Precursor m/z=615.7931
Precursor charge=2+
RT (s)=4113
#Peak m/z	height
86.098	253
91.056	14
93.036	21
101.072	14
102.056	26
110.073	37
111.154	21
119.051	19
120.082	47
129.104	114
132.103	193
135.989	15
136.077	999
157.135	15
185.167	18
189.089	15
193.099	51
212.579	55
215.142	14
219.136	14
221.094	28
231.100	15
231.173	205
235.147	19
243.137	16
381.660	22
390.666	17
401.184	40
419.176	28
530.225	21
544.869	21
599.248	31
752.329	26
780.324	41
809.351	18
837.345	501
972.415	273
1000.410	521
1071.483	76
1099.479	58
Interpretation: REDESYGYVL 99%
Formula: C54H79N13O20
Calculated mass: 1229.5564 Da
Mass error: +12.4 ppm
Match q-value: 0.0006
Organism: Homo sapiens
Neutral mass: 1229.572 Da
Stretches of unproven order: R1-D3, S5-Y6
Annotated peaks: y1 132.103, y2 231.173, b3 401.184, b4 530.225, b6 780.324, b6++ 390.666, b7 837.345, b7++ 419.176, b8 1000.410, b9 1099.479, b5-H2O 599.248, b6-H2O++ 381.660, a6 752.329, a7 809.351, a8 972.415, a9 1071.483, internal YG-CO 193.099, internal YG 221.094, L/I immonium 86.098, E immonium 102.056, Y immonium 136.077

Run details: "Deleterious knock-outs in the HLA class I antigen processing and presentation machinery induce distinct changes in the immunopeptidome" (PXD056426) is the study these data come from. The biological material was derived from Homo sapiens. Sample details: strain: HAP1; material: cultured cells; extract: HLA class I immunopeptides (W6/32 immunoprecipitation). No enzymatic digestion preceded the measurement of these peptides. The spectra come from Q Exactive HF, and fragmentation was by HCD.